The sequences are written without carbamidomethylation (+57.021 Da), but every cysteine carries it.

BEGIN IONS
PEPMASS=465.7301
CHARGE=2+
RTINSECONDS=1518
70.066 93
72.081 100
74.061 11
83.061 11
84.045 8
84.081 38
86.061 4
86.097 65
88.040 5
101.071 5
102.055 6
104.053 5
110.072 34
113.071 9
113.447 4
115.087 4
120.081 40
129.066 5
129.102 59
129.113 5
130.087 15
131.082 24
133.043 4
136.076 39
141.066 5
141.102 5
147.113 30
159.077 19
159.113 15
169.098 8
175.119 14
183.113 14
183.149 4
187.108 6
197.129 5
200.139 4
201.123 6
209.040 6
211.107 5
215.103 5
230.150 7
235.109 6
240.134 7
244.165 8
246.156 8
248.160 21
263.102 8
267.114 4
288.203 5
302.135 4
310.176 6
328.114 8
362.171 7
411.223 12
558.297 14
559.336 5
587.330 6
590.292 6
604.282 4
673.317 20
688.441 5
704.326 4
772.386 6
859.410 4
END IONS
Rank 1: ASVDFYTK, very high, 99%
Mods: none
Molecular formula: C43H63N9O14
Explained intensity: 52%
Bond coverage: 7 of 7
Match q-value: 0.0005
Source protein: Lactoylglutathione lyase (M513_01464, A0A085N7N5)
Taxon: Trichuris suis
Precursor neutral mass: 929.446 Da
Stretches of unproven order: none
Ions assigned:
72.08  imm V
129.10  y1-H2O
120.08  imm F
136.08  imm Y
84.08  imm K-NH3
147.11  y1
131.08  a2
248.16  y2
673.32  y5
159.08  b2
130.09  y1-NH3
558.30  y4
411.22  y3
74.06  imm T
240.13  b3-H2O
362.17  VDF internal
230.15  a3
772.39  y6
141.07  b2-H2O
88.04  imm D
302.14  SVD internal
859.41  y7

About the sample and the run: Taxon: Trichuris suis. The study characterises N-glycans of the porcine whipworm Trichuris suis and tests their recognition by lectins, C-reactive protein and infected pig sera using a natural glycan microarray. The deposited LC-MS/MS run is a proteomic identification of a selected SDS-PAGE gel band from worm material. Protease: trypsin. Data acquired on Q Exactive.